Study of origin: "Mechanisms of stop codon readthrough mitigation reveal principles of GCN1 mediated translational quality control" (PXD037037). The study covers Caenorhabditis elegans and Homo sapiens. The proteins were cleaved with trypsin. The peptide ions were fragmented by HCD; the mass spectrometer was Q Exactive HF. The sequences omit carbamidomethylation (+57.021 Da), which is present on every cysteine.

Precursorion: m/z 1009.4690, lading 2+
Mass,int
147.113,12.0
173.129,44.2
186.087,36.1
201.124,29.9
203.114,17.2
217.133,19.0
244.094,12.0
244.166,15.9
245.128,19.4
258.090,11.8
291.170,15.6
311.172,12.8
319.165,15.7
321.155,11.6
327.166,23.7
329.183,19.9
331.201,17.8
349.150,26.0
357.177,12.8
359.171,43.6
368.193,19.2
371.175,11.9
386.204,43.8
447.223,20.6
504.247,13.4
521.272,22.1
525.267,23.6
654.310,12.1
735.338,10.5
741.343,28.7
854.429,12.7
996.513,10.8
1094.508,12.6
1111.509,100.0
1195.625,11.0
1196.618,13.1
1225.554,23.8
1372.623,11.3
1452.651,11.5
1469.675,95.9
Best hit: SLQGYPFNPCLSETNYK (prob. 0.99)
Formula: C90H132N22O29S
Calculated monoisotopic mass: 2016.9251 Da
Explained intensity: 73%
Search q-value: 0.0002
Protein's organism: Caenorhabditis elegans
Stretches of unproven order: S1-L2, P9-C10, T14-Y16
Explained peaks:
- 147.11: y1
- 173.13: a2
- 186.09: internal QG
- 201.12: b2
- 217.13: internal PF-CO
- 245.13: internal PF
- 258.09: internal PC
- 311.17: b3-H2O
- 329.18: b3
- 349.15: internal QGY
- 359.17: internal PFN
- 368.19: b4-H2O
- 371.18: internal PCL
- 386.20: b4
- 525.27: y4
- 654.31: y5
- 735.34: y12²⁺
- 741.34: y6
- 854.43: y7
- 1111.51: y9
- 1225.55: y10
- 1372.62: y11
- 1452.65: y12-NH3
- 1469.68: y12